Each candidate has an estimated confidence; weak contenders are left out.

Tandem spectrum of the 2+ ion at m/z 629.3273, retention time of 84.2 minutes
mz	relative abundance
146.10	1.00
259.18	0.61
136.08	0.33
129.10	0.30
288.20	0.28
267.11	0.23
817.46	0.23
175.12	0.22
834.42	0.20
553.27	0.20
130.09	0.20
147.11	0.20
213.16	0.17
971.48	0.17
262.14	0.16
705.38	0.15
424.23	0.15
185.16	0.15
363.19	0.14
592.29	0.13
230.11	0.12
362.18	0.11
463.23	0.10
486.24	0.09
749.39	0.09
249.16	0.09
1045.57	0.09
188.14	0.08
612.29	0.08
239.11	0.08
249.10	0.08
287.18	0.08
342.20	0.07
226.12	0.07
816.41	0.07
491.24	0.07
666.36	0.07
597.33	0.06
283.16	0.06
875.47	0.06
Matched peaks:
259.18	a2
129.10	y1-H2O
267.11	HE internal
834.42	y7
553.27	b4
130.09	y1-NH3
147.11	y1
971.48	y8
262.14	y2
705.38	y6
424.23	b3
363.19	y3
592.29	y5
230.11	TQ internal
486.24	y8++
749.39	b6-H2O
239.11	HE-CO internal
249.10	HE-H2O internal
287.18	b2
816.41	y7-H2O
491.24	y4
666.36	b5
Top candidate: (+26.02)-IFHELTQTDK
Chance of being right: 90%
Mods: an acetaldehyde adduct on the N-terminus
Calculated monoisotopic mass: 1256.6401 Da
Matched intensity: 52%
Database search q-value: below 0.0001
Protein match: C-1-tetrahydrofolate synthase, cytoplasmic (MTHFD1, P11586)
Location: 464-473
Taxon: Homo sapiens
Neutral mass: 1256.640 Da
Order not fixed by the main ion series: I1-F2

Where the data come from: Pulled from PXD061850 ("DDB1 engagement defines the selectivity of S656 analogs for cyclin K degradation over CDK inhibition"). Sample from Homo sapiens. The study characterises S656, a molecular glue degrader that drives CRL4-dependent degradation of cyclin K, found in a phenotypic screen of primary acute myeloid leukemia specimens. Whole-proteome mass spectrometry compared OCI-AML5 cells treated for 5 hours with 8 µM S656 or DMSO vehicle in biological triplicate. Sample conditions: strain: OCI-AML5; material: cells. For digestion, trypsin was used. The peptide ions were fragmented by HCD; the mass spectrometer was Q Exactive HF.